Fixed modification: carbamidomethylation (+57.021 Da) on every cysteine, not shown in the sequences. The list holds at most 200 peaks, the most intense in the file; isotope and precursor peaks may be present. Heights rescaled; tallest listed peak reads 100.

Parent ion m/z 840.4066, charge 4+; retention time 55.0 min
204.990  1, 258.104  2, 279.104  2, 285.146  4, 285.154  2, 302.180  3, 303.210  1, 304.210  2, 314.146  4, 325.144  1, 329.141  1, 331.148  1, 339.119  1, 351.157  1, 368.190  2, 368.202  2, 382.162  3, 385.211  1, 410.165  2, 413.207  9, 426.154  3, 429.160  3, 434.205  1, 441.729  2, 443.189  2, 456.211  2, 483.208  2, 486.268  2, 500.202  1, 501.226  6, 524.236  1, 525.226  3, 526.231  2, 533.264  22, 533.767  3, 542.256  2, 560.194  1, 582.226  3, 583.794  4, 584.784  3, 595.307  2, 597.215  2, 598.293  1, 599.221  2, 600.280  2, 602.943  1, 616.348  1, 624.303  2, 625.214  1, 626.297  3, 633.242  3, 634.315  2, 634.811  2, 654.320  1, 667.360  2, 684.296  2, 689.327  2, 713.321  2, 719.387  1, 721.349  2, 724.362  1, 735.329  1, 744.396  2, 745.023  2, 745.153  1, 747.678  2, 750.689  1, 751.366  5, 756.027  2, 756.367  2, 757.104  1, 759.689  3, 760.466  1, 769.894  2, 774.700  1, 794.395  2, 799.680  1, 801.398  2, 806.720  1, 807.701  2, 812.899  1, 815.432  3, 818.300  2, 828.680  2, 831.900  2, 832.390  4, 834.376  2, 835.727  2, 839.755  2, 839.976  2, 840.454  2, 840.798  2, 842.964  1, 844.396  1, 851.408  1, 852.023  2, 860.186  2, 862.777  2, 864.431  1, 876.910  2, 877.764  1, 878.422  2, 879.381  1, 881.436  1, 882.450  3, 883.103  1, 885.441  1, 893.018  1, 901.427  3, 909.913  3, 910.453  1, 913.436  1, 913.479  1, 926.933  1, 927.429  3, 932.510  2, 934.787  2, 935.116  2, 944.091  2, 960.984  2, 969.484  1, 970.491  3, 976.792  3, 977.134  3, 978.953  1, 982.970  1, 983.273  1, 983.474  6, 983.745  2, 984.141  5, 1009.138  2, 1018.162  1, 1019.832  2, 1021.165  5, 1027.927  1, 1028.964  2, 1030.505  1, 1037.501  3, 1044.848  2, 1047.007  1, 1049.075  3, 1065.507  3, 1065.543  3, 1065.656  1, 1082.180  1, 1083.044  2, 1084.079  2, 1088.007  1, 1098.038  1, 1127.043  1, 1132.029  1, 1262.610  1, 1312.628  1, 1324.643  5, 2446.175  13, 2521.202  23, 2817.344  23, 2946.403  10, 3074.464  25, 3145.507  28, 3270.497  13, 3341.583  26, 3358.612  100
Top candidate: VNAQEGNSLPVSAFKDYVDGTTPSGSAAYEKR
Estimated confidence: highly likely, 90%
Modifications: none
Mass error: -4.2 ppm
Bond coverage: 15 of 31
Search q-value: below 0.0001
Observed mass: 3357.597 Da
Residues the ladder does not order: V1-N2, G6-N7, S8-L9, P10-V11, S12-D16, Y17-D19, P23-S24, G25-A28, Y29-E30, K31-R32
Peak annotations:
ion	m/z
y2	303.210
y4	595.307
y8	881.436
y10	1065.543
y10^2	533.264
y11^2	583.794
y12^2	634.315
y13	1324.643
y16^2	851.408
y21^3	750.689
y23	2446.175
y27	2817.344
y28	2946.403
y29	3074.464
y30	3145.507
b3	285.154
b4	413.207
b5	542.256
b7	713.321
b9	913.436
y6-H2O	719.387
y8-NH3	864.431
y13-NH3^2	654.320
b5-H2O	524.236
b5-NH3	525.226
b20-H2O^2	1037.501
b21-H2O^2	1088.007
a9	885.441
precursor	3358.612
int(NAQ)	314.146
int(NAQE)	443.189
b5-NH3 iso1	526.231
y10^2 iso1	533.767

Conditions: Peptides were produced with trypsin as the protease.